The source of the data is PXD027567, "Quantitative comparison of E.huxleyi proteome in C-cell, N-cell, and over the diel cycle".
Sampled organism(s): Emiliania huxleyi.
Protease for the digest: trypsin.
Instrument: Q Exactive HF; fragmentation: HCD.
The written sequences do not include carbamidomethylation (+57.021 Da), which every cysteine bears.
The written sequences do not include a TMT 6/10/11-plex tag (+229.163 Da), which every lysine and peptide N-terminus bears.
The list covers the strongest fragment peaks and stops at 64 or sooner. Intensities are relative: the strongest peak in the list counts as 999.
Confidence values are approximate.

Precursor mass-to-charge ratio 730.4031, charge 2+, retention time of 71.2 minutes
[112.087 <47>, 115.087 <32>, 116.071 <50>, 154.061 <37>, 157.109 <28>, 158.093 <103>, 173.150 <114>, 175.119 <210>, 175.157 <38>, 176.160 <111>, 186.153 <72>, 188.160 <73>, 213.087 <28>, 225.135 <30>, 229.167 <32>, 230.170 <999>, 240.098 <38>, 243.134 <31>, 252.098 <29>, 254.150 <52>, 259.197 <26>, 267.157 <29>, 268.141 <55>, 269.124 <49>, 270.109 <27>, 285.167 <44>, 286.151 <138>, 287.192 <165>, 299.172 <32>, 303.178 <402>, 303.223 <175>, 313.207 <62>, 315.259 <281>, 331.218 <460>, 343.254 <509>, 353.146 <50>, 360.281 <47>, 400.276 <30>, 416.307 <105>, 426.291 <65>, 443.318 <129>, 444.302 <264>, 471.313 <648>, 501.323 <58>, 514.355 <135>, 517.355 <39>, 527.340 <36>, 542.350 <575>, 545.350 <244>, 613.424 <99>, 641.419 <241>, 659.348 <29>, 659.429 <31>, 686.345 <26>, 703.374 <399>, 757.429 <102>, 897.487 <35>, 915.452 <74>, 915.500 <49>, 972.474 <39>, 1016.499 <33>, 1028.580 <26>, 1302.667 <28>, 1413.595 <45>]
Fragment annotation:
* 175.119 = y1 +R
* 303.178 = y2 +Q
* 703.374 = y6
* 915.452 = y8 +PD
* 1016.499 = y9 +T
* 331.218 = b1 +T
* 444.302 = b2 +I
* 545.350 = b3 +T
* 757.429 = b5 +PD
* 915.500 = b7 +GT
* 1028.580 = b8 +L
* 157.109 = y1-H2O
* 158.093 = y1-NH3
* 285.167 = y2-H2O
* 286.151 = y2-NH3
* 686.345 = y6-NH3
* 426.291 = b2-H2O
* 527.340 = b3-H2O
* 897.487 = b7-H2O
* 303.223 = a1
* 416.307 = a2
* 517.355 = a3
* 270.109 = int. PDG
* 112.087 = imm(R-NH3)
* 230.170 = cleaved tag
Assignment: TITPDGTLEQR (99%)
Modified residues: only the fixed ones; Chemical formula: C59[13C]4H107N16[15N]O22; Calculated monoisotopic mass: 1458.7881 Da; Intensity explained: 50%; Backbone bonds with an ion: 8 of 10; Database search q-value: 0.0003; Neutral mass: 1458.792 Da; Residues the ladder does not order: P4-D5, G6-T7